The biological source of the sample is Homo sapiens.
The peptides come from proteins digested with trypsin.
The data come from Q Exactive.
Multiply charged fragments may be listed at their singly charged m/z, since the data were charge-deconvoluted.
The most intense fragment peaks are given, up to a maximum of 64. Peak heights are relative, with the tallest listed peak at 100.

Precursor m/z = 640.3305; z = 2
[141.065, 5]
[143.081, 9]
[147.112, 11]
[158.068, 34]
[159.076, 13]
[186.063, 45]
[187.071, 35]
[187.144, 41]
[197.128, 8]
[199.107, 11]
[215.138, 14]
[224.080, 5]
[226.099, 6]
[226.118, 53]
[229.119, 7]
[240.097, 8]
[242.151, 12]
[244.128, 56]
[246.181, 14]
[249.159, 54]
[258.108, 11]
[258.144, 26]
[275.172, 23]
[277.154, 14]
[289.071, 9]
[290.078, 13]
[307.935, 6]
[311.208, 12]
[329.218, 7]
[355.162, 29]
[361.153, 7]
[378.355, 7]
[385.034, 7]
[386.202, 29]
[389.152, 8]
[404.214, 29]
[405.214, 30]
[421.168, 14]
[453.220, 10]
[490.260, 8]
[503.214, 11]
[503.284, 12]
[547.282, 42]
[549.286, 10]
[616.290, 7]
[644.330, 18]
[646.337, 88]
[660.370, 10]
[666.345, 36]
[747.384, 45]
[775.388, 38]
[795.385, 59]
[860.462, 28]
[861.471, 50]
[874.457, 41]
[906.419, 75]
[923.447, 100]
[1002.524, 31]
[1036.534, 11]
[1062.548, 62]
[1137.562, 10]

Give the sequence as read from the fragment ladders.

The precursor m/z of 640.3305 at charge 2+ translates to a neutral mass of 1278.646 Da.

Start at 19.018 (water plus a proton) and follow the y series from the C-terminus:
y1 147.112: +128.094 = K
y2 275.172: +128.060 = Q
y3 404.214: +129.042 = E
y4 503.284: +99.070 = V
y5 666.345: +163.061 = Y
y6 795.385: +129.040 = E
y7 923.447: +128.062 = Q
y8 1036.534: +113.087 = L/I
y9 1137.562: +101.028 = T
Intact peptide (MH+) less the final y ion: 142.09 = tentatively A + A

b series, N-terminal end first, starting from the mass of a proton (1.007):
b2 143.081: +142.074 = tentatively A + A
b3 244.128: +101.047 = T

These singly charged ions give only part of the sequence: [gap 142.074]TLQEYVEQK. Read L as L or I.

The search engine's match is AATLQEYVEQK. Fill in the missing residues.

AA weighs 142.074, for the gap of 142.074.
Whole peptide: calculated 1278.646 Da, measured 1278.646.

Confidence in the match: 0.99
Fragment annotation: 147.112: y1, 275.172: y2, 404.214: y3, 503.284: y4, 666.345: y5, 795.385: y6, 923.447: y7, 1036.534: y8, 1137.562: y9, 143.081: b2, 244.128: b3, 258.144: y2-NH3, 386.202: y3-H2O, 906.419: y7-NH3, 453.220: y7-H2O²⁺, 226.118: b3-H2O